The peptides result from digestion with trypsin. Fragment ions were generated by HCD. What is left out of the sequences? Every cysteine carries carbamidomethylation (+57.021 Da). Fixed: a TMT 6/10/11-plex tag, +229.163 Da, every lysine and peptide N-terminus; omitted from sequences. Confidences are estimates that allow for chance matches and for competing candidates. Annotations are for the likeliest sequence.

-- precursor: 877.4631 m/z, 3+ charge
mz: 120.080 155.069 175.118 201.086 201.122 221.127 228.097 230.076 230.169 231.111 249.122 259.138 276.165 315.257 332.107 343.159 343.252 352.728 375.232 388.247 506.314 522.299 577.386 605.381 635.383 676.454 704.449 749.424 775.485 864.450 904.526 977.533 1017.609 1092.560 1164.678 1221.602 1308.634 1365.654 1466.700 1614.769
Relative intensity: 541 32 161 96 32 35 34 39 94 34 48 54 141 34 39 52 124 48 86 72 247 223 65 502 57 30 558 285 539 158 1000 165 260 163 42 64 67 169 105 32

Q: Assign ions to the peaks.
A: 120.080 is F immonium, 175.118 is y1, 201.086 is int AE, 201.122 is int VT, 221.127 is int FT-CO, 230.076 is int DN, 230.169 is intact tag, 231.111 is int FT-H2O, 249.122 is int FT, 259.138 is y2-NH3, 276.165 is y2, 315.257 is a1, 332.107 is int SED, 343.159 is int LDN, 343.252 is b1, 375.232 is y3, 506.314 is b2, 522.299 is y4, 577.386 is a3, 605.381 is b3, 635.383 is y5, 676.454 is a4, 704.449 is b4, 749.424 is y6, 775.485 is b5, 864.450 is y7, 904.526 is b6, 977.533 is y8, 1017.609 is b7, 1092.560 is y9, 1164.678 is b8, 1221.602 is y10, 1308.634 is y11, 1365.654 is y12, 1466.700 is y13

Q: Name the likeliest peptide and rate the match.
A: LYVVAELFTGSEDLDNIFVTR (0.99)